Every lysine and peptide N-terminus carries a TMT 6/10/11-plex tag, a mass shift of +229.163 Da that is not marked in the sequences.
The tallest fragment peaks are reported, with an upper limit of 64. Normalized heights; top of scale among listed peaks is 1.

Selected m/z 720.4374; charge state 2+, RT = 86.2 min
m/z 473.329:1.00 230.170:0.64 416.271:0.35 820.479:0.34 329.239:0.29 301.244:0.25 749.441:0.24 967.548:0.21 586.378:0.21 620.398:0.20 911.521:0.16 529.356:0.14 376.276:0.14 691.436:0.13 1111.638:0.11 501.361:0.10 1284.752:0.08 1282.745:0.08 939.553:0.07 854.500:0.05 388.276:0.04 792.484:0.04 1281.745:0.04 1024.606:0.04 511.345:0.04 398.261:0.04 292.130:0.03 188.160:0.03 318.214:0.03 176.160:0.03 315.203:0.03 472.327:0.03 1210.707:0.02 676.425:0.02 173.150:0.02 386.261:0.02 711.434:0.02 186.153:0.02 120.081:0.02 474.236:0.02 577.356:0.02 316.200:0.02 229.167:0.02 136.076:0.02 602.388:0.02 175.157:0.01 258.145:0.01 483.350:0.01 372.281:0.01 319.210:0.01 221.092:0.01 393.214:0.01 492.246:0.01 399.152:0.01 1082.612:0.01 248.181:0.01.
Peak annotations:
| m/z | ion |
|---|---|
| 376.276 | y1 |
| 473.329 | y2 |
| 620.398 | y3 |
| 691.436 | y4 |
| 854.500 | y5 |
| 911.521 | y6 |
| 1024.606 | y7 |
| 1111.638 | y8 |
| 329.239 | b1 |
| 416.271 | b2 |
| 529.356 | b3 |
| 586.378 | b4 |
| 749.441 | b5 |
| 820.479 | b6 |
| 967.548 | b7 |
| 602.388 | y3-H2O |
| 398.261 | b2-H2O |
| 511.345 | b3-H2O |
| 301.244 | a1 |
| 388.276 | a2 |
| 501.361 | a3 |
| 792.484 | a6 |
| 939.553 | a7 |
| 711.434 | precursor-H2O²⁺ |
| 221.092 | GY internal |
| 258.145 | SIG internal |
| 292.130 | GYA internal |
| 120.081 | Imm-F |
| 136.076 | Imm-Y |
| 230.170 | whole tag |
Top hit: VSIGYAFPK [confident]
Elemental formula: C64[13C]8H112N12[15N]2O16
Monoisotopic mass: 1438.8590 Da
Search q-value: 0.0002
Source protein: Uncharacterized protein, isoform A (Dmel\CG13048, Q9VV17)
Location: 173-181
Species: Drosophila melanogaster
Observed mass: 1438.860 Da
Stretches of unproven order: none

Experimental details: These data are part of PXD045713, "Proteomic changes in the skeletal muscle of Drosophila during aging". Species sampled: Drosophila melanogaster. Conditions of this sample: run type: fraction series; strain: w1118; material: thorax (skeletal muscle), male; mixed conditions: age 1 week and 8 weeks; fraction: 13. Digested with trypsin. MS instrument: Orbitrap Fusion | fragmentation: HCD.